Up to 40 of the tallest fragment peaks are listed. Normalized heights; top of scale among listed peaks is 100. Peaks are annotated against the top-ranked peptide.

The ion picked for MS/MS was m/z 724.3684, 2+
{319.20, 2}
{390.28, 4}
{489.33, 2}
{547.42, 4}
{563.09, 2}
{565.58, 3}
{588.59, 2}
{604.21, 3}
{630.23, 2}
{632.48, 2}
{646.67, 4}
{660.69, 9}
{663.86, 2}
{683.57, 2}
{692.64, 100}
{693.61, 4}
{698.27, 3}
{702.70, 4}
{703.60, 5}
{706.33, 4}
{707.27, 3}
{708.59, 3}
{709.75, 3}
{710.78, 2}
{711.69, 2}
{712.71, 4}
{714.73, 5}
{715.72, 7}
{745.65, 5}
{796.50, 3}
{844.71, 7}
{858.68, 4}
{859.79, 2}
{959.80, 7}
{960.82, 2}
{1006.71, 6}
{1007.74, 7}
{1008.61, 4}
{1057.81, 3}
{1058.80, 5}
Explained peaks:
ion	m/z
b2+	319.20
b3+	390.28
b4+	489.33
y4+	547.42
y5+	646.67
b6+	703.60
y6+	745.65
y7+	844.71
y8+	959.80
y8+ isotope	960.82
b9+	1057.81
y9+	1058.80
Ranked matches:
  (ac)-M(ox)EAVDVVVRPM(ox)K, high, 99%
Modifications: acetylation on the N-terminus, oxidation on M1 and oxidation on M11
Molecular formula: C61H106N16O20S2
Cleavages seen: 8 of 11
Protein match: Protein transport protein Sec61 subunit gamma (SELMODRAFT_228208, D8RRD8)
Residues: 1-12
Species: Selaginella moellendorffii
Precursor neutral mass: 1446.722 Da

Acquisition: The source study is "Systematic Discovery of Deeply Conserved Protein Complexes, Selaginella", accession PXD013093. Sample from Selaginella moellendorffii. Sample conditions: run type: fraction series; material: green tissue; extract: native protein extract, size exclusion chromatography; fraction: SEC fraction 05. The protease used was trypsin. Measurements were performed with Orbitrap Fusion Lumos as the instrument. Fragment m/z values are accurate only to about 0.5.